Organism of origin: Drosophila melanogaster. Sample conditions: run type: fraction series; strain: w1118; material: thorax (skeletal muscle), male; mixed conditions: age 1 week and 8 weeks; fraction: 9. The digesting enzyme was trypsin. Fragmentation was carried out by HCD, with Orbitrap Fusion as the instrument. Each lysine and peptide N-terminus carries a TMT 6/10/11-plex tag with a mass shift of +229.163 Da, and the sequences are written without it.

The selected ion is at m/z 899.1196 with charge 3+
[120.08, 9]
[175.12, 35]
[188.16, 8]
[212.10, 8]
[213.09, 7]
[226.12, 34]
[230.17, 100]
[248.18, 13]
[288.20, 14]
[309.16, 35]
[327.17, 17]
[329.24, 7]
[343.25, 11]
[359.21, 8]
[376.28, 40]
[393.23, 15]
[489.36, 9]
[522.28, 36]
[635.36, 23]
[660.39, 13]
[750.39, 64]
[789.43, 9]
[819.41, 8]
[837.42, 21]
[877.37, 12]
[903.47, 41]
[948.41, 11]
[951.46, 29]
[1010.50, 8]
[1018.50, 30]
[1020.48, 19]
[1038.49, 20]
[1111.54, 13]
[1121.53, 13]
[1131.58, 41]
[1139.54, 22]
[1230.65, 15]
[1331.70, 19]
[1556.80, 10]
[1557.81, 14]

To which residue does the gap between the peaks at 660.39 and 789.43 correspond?
Subtraction gives 129.04, which matches the residue mass of glutamate (E) (129.04).

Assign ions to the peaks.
[(175.12, "y1+ +R"), (288.20, "y2+ +L"), (660.39, "y5+ +QML"), (789.43, "y6+ +E"), (903.47, "y7+ +N"), (1018.50, "y8+ +D"), (1131.58, "y9+ +L"), (1230.65, "y10+ +V"), (1331.70, "y11+ +T"), (1556.80, "y13+ +PQ"), (393.23, "b1+ +Y"), (522.28, "b2+ +E"), (635.36, "b3+ +L"), (750.39, "b4+ +D"), (837.42, "b5+ +S"), (951.46, "b6+ +N"), (1038.49, "b7+ +S"), (1139.54, "b8+ +T"), (819.41, "b5-H2O+"), (1020.48, "b7-H2O+"), (1121.53, "b8-H2O+"), (1010.50, "a7+"), (1111.54, "a8+"), (226.12, "int PQ"), (309.16, "int TPQ-H2O"), (327.17, "int TPQ"), (230.17, "tag ion"), (1557.81, "y13+ iso1")]

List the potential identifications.
YELDSNSTPQTVLDNEQMLLR
Estimated confidence: 99%

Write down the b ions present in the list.
b1, b2, b3, b4, b5, b6, b7 and b8.

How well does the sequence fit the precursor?
By calculation the m/z is 899.1197, which means an error of -0.1 ppm.